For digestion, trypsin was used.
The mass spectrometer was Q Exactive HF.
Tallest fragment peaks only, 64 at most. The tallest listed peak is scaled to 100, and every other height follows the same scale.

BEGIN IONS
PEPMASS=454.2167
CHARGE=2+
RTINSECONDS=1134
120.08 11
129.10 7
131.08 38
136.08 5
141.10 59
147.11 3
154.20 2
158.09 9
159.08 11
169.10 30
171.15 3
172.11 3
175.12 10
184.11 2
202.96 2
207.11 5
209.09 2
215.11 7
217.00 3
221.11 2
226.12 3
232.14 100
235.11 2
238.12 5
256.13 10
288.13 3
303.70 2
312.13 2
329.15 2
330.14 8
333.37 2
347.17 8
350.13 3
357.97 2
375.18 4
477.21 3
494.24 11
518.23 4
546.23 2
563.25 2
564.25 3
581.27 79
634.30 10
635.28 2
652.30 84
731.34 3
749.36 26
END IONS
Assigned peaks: 175.12 y1 +R, 232.14 y2 +G, 347.17 y3 +D, 494.24 y4 +F, 581.27 y5 +S, 652.30 y6 +A, 749.36 y7 +P, 375.18 y7^2+, 159.08 b2 +SA, 256.13 b3 +P, 158.09 y1-17, 215.11 y2-17, 329.15 y3-18, 330.14 y3-17, 477.21 y4-17, 564.25 y5-17, 634.30 y6-18, 635.28 y6-17, 238.12 b3-18, 131.08 a2, 141.10 internal-AP-28, 169.10 internal-AP, 207.11 internal-SF-28, 235.11 internal-SF, 350.13 internal-SFD, 518.23 internal-PASFD, 120.08 imm(F)
Call: SAPASFDGR [firm]
Formula: C38H58N12O14; Calculated monoisotopic mass: 906.4195 Da; Share of listed intensity explained: 91%; Backbone bonds with an ion: 7 of 8; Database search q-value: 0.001; Protein match: Uncharacterized protein (PROFUN_12677, A0A2P6N725); Residues: 194-202; Organism: Planoprotostelium fungivorum; Order not fixed by the main ion series: S1-A2